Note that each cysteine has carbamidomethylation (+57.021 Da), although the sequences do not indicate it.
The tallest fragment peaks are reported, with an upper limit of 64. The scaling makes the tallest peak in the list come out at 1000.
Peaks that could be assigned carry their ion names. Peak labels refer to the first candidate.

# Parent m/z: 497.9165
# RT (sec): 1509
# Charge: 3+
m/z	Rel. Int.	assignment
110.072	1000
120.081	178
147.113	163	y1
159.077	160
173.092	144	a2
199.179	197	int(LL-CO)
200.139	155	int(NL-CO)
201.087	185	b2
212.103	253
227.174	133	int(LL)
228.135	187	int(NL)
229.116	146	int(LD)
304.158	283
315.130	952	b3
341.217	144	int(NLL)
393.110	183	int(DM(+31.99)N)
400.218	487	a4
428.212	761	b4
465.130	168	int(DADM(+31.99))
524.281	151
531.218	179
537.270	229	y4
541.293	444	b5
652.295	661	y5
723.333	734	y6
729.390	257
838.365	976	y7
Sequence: AENLLLDADM(+31.99)NIK
Chance of being right: 85%
Next best: something else, 15%
Molecular formula: C62H106N16O24S; Theoretical neutral mass: 1490.7287 Da; Bond coverage: 9 of 12; Order not shown by the fragments: A1-E2, M10-I12

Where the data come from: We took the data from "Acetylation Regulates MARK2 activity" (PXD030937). The sample originates from Homo sapiens. The sample: strain: 293A; material: immunopurified MARK2 gel band from transfected cells; genotype: MARK2-K82R (kinase inactive) overexpression. Proteins were digested with trypsin. These are HCD spectra acquired on Q Exactive HF.